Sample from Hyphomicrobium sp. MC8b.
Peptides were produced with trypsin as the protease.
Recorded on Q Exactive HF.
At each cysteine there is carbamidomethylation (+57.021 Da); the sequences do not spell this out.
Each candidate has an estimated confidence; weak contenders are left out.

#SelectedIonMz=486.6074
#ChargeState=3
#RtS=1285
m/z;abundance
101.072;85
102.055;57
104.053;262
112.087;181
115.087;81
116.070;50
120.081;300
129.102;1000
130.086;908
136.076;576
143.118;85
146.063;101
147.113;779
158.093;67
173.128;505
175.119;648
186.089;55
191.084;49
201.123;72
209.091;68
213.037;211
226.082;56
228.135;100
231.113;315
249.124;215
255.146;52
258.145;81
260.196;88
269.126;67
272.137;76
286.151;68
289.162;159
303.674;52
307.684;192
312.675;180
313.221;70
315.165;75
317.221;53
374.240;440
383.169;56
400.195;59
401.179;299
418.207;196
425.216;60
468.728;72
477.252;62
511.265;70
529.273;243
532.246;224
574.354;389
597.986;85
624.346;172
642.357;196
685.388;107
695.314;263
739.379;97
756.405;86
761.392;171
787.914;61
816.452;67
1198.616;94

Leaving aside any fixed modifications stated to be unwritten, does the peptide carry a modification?
No.

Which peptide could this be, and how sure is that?
ERDKLNQSLGGIK (very strong)

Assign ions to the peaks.
- 101.072: immonium Q
- 102.055: a1+
- 112.087: immonium R-NH3
- 129.102: y1-H2O+
- 130.086: y1-NH3+
- 147.113: y1+
- 228.135: int. LGG
- 258.145: int. SLG
- 260.196: y2+
- 269.126: b2-NH3+
- 286.151: b2+
- 312.675: b5-H2O++
- 315.165: int. SLGG
- 317.221: y3+
- 374.240: y4+
- 383.169: b3-H2O+
- 401.179: b3+
- 511.265: b4-H2O+
- 529.273: b4+
- 574.354: y6+
- 624.346: b5-H2O+
- 642.357: b5+
- 685.388: y7-NH3+
- 739.379: b6-NH3+
- 756.405: b6+
- 816.452: y8+
- 1198.616: b11+

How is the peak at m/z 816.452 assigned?
What appears at m/z 816.452 is y8+, namely the last 8 residues (NQSLGGIK), charge 1+.